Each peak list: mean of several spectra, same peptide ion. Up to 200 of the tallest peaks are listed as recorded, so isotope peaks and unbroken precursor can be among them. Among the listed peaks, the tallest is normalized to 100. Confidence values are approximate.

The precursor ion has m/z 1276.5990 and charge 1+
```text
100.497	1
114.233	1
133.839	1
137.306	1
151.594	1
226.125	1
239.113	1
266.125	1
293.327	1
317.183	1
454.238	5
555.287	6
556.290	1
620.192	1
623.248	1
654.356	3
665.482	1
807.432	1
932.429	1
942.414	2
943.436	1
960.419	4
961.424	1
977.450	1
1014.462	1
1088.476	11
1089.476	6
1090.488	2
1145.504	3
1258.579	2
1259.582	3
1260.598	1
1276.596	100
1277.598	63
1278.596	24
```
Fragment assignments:
317.183 → y3
454.238 → y4
555.287 → y5
654.356 → y6
943.436 → y8
1014.462 → y9
623.248 → b5
960.419 → b8
1088.476 → b9
1145.504 → b10
942.414 → b8-H2O
932.429 → a8
1258.579 → p-H2O
1259.582 → p-NH3
1276.596 → p
239.113 → int. TH
266.125 → int. HQ
556.290 → y5 iso1
961.424 → b8 iso1
1089.476 → b9 iso1
1090.488 → b9 iso2
1260.598 → p-NH3 iso1
1277.598 → p iso1
1278.596 → p iso2
Suggested sequence: VYAC(cam)EVTHQGL, 0.99
Chemical formula: C55H85N15O18S
Monoisotopic mass: 1275.5918 Da

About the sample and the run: These are HCD spectra.